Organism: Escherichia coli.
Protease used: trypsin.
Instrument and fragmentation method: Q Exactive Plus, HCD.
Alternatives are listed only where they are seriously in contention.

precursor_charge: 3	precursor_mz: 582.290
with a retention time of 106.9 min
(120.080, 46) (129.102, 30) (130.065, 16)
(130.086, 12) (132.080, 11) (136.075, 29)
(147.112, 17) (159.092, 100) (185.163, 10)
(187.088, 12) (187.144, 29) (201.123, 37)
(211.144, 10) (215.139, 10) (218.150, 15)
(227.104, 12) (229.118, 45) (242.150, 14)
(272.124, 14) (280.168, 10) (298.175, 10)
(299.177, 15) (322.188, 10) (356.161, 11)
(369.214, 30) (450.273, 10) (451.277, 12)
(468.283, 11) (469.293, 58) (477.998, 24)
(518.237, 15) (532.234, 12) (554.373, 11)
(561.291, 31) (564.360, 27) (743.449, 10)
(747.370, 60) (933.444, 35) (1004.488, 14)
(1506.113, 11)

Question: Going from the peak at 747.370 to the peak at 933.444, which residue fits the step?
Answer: The interval measures 186.074 and matches tryptophan (W), residue mass 186.079.

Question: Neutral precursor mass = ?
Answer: 1743.848 Da, obtained as 3 × (m/z − 1.00728).

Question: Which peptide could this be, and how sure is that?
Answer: VEVDGIQAWWDLDAK [near certain]

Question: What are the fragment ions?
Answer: 159.092 [imm. W]; 747.370 [y6]; 229.118 [b2]; 201.123 [a2]; 933.444 [y7]; 561.291 [y5]; 129.102 [y1-H2O]; 147.112 [y1]; 218.150 [y2]; 272.124 [int VDG]; 242.150 [int IQ]; 1004.488 [y8]; 130.086 [y1-NH3]

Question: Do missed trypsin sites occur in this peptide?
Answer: Missed sites: 0.

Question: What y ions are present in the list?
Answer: y1, y2, y5, y6, y7 and y8.

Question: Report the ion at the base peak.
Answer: m/z 159.092 is assigned as imm. W, that is, the immonium ion of tryptophan.

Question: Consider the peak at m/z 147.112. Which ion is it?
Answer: m/z 147.112, ion y1, the last residue (K), charge 1+.